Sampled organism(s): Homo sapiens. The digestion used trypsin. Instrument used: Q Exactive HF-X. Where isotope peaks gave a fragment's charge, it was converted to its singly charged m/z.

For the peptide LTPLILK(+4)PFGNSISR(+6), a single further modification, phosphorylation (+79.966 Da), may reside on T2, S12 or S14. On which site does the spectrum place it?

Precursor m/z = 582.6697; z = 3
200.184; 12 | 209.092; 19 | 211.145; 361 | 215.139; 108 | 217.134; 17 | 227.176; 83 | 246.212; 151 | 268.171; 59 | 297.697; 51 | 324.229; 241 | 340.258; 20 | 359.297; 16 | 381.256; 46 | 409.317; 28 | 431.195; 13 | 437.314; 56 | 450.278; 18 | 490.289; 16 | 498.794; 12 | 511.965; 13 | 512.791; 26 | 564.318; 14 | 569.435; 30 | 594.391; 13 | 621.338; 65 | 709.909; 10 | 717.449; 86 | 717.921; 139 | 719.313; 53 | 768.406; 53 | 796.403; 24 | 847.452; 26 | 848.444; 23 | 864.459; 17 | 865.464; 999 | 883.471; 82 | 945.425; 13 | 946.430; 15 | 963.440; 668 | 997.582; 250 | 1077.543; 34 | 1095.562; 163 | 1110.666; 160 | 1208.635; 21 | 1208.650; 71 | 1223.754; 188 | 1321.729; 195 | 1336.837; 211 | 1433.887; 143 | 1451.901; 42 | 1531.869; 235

It is S12, and not S14, that fits y2 at 268.171 and y3 at 381.256. Judged by y8 at 963.440, y11 at 1321.729 and y13 at 1531.869, the fit is to S12 and not to T2. The modification is on S12: LTPLILK(+4)PFGNS(ph)ISR(+6).

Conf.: 99%
Marked peaks:
int PL: 211.15
b2: 215.14
int LI: 227.18
int LK(+4): 246.21
y2: 268.17
int PLI: 324.23
int LIL: 340.26
int ILK(+4): 359.30
y3: 381.26
int PLIL: 437.31
y4-H3PO4: 450.28
y5-H3PO4: 564.32
int PLILK(+4): 569.44
y6-H3PO4: 621.34
y13-H3PO4^2: 717.45
y6: 719.31
y7-H3PO4: 768.41
y8-H3PO4: 865.46
y8-H2O: 945.43
y8-H2O M+1: 946.43
y8: 963.44
y9-H3PO4: 997.58
y9-H2O: 1077.54
y9: 1095.56
y10-H3PO4: 1110.67
y10: 1208.65
y11-H3PO4: 1223.75
y11: 1321.73
y12-H3PO4: 1336.84
y13-H3PO4: 1433.89
y13: 1531.87